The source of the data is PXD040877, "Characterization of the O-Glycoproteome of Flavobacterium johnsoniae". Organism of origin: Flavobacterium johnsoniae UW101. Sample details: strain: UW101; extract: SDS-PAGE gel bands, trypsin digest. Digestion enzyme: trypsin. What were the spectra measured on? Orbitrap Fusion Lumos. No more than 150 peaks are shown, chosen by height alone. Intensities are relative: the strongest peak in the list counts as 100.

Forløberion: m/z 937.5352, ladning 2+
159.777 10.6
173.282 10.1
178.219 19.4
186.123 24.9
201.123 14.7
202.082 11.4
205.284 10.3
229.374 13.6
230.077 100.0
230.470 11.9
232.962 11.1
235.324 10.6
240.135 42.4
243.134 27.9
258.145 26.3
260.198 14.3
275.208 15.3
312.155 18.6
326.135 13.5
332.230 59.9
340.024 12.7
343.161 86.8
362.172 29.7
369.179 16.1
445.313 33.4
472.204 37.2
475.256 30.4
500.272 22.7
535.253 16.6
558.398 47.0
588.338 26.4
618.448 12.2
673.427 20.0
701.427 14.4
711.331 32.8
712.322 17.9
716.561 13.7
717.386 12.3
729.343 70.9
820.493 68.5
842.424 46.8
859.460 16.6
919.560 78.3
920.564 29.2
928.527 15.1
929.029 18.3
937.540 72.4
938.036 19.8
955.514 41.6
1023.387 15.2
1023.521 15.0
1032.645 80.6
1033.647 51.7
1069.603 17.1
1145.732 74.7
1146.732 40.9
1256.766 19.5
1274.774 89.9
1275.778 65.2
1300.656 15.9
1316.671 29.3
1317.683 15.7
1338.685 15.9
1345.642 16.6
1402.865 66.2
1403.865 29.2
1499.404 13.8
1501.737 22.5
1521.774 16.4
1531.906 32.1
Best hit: NDLEKEIIVFDILGKK
Reliability: almost certain
Close rivals: -
Mods: none
Molecular formula: C86H144N20O26
Precursor error: -0.1 ppm
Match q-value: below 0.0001
Protein match: Secretion system C-terminal sorting domain-containing protein (Fjoh_0547, A5FMH8)
Residues: 58-73
Neutral mass: 1873.056 Da
Assigned peaks:
ion	m/z
GK internal	186.123
a2	202.082
b2	230.077
EK-H2O internal	240.135
LE internal	243.134
EK internal	258.145
y2	275.208
b3-NH3	326.135
y3	332.230
b3	343.161
VFD internal	362.172
y4	445.313
b4	472.204
IVFD internal	475.256
LEKE internal	500.272
y5	558.398
y6	673.427
b6-H2O	711.331
b6-NH3	712.322
b6	729.343
y7	820.493
b7	842.424
y8	919.560
y8 13C	920.564
p-H2O²⁺	928.527
p-H2O²⁺ 13C	929.029
p²⁺	937.540
p²⁺ 13C	938.036
b8	955.514
y9	1032.645
y9 13C	1033.647
y10	1145.732
y10 13C	1146.732
y11-H2O	1256.766
y11	1274.774
y11 13C	1275.778
b11	1316.671
b11 13C	1317.683
y12	1402.865
y12 13C	1403.865
y13	1531.906